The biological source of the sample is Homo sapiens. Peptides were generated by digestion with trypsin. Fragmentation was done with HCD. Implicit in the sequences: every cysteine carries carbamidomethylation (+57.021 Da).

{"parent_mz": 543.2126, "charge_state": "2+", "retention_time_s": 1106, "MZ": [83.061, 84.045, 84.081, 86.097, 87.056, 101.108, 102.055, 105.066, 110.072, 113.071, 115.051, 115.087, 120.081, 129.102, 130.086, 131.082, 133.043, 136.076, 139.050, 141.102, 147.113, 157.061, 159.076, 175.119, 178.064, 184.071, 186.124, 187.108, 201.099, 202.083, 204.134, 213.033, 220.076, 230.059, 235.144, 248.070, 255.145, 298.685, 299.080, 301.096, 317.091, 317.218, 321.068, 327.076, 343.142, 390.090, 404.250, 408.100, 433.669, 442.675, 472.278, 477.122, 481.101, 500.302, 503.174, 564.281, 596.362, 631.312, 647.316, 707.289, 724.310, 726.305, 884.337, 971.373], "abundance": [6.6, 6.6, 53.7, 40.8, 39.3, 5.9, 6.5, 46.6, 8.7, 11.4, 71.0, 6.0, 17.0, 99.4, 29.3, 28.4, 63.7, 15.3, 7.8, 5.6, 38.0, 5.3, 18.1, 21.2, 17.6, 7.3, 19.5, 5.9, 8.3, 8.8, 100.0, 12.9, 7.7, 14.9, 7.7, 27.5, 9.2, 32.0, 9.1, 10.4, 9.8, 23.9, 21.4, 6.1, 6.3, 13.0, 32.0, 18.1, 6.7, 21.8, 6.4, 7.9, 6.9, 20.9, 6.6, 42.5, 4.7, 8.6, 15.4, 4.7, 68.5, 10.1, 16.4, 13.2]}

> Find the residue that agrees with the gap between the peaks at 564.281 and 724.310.
A gap of 160.029 fits cysteine (C) with carbamidomethylation, residue mass 160.031.

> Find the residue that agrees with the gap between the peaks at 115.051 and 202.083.
The residue matching the gap of 87.032 is serine (S), residue mass 87.032.

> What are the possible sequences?
(+43.01)-ASCCCSLGK
Posterior probability: 99%

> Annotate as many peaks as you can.
y2: 204.134
y1-H2O: 129.102
b1: 115.051
y6: 724.310
imm C(cam): 133.043
imm K-NH3: 84.081
y5: 564.281
imm L/I: 86.097
a1: 87.056
y1: 147.113
y4: 404.250
y1-NH3: 130.086
internal SC: 248.070
y3: 317.218
y7(2+): 442.675
internal CC: 321.068
y2-H2O: 186.124
internal SCC: 408.100
y7: 884.337
internal SC-H2O: 230.059
y8: 971.373
internal SCC-H2O: 390.090
b2: 202.083
internal SC-CO: 220.076
b2-H2O: 184.071
internal CCC: 481.101
y7-H2O(2+): 433.669
y2-NH3: 187.108
imm K: 101.108
y6-NH3: 707.289

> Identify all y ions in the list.
y1, y2, y3, y4, y5, y6, y7 and y8.